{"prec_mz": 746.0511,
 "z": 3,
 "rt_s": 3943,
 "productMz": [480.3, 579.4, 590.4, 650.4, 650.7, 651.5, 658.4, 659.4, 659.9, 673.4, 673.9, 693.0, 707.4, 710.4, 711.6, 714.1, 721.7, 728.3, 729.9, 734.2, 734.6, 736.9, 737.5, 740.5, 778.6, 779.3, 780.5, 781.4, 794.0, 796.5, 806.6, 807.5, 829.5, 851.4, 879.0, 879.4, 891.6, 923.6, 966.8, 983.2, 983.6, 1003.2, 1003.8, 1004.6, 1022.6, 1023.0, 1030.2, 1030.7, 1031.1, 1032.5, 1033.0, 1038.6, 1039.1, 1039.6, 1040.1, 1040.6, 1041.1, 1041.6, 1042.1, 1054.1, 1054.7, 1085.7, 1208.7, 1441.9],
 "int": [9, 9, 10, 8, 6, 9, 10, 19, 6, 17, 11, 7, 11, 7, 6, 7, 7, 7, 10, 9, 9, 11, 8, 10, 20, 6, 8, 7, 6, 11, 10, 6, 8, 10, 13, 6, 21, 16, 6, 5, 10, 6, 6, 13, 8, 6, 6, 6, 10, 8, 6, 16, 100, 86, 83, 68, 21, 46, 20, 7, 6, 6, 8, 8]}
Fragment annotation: y4+ = 480.3, y5+ +V = 579.4, y6+ +A = 650.4, y7+ +Q = 778.6, y8+ +L = 891.6, y13++ = 780.5, b3+ +[TMTpro]-SVV = 590.4, b5+ +SE = 806.6, b8+ +QC[Carbamidomethyl]N = 1208.7, b9++ +H = 673.4, b10++ +L = 729.9, b11++ +Q = 794.0, b12++ +A = 829.5, b13++ +V = 879.0, b4-H2O+ = 659.4, b16-H2O++ = 1022.6, prec-H2O+++ = 740.5, b5+ 13C = 807.5
Top hit: [TMTpro]-SVVSEQC[Carbamidomethyl]NHLQAVFASR
Posterior probability: 0.99
PTMs: a TMTpro tag on the N-terminus and carbamidomethylation on C7
Cleavages seen: 9 of 16
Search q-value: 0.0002
Neutral mass: 2235.131 Da
Order not fixed by the main ion series: S1-V3, Q6-N8, F14-R17

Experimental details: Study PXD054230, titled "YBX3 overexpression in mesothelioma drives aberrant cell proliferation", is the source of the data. The sample derives from Homo sapiens. Sample details: material: cultured cells; extract: OOPS interface (RNA-bound proteins); mixed conditions: mesothelioma patient-derived cell lines 7T, 8T, 13T and healthy primary control cells. Protein cleavage by trypsin. Instrument = Orbitrap Fusion Lumos; fragmentation = CID. Fragments were measured at unit resolution, so match them within 0.5 m/z.